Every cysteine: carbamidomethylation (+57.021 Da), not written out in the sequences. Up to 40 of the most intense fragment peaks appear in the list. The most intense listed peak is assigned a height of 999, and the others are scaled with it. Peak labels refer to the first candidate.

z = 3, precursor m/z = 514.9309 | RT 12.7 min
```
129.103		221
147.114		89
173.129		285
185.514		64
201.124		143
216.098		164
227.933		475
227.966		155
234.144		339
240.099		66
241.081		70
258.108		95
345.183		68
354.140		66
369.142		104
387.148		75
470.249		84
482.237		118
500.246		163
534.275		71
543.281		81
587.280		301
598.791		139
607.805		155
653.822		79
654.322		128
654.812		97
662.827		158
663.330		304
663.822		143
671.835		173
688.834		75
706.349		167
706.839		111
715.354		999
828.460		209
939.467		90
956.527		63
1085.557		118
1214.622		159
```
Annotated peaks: 147.114 is y1 +K, 234.144 is y2 +S, 500.246 is y4 +HE, 587.280 is y5 +S, 828.460 is y7 +LK, 956.527 is y8 +Q, 1085.557 is y9 +E, 543.281 is y9^2, 1214.622 is y10 +E, 607.805 is y10^2, 671.835 is y11^2 +Q, 715.354 is y12^2 +S, 201.124 is b2 +LS, 129.103 is y1-H2O, 345.183 is y3-H2O, 482.237 is y4-H2O, 534.275 is y9-H2O^2, 598.791 is y10-H2O^2, 662.827 is y11-H2O^2, 663.330 is y11-NH3^2, 706.349 is y12-H2O^2, 706.839 is y12-NH3^2, 939.467 is b8-NH3, 470.249 is b8-NH3^2, 173.129 is a2, 216.098 is int SQ, 240.099 is int QE-H2O, 258.108 is int QE, 354.140 is int SHE
Proposed peptide: LSQEEQLKSHESK
ID confidence: 0.99
Other possibilities: none
Modified residues: none
Formula: C64H107N19O25
Theoretical neutral mass: 1541.7686 Da
Explained intensity: 78%
Backbone bonds with an ion: 10 of 12
Observed mass: 1541.771 Da
Residues the ladder does not order: L7-K8, H10-E11

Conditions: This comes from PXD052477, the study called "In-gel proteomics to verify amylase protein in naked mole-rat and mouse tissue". Organisms in this study: Mus musculus and Heterocephalus glaber. Sample details: extract: in-gel tryptic digest. Enzyme used for proteolysis: trypsin. Acquisition: HCD on Orbitrap Exploris 480.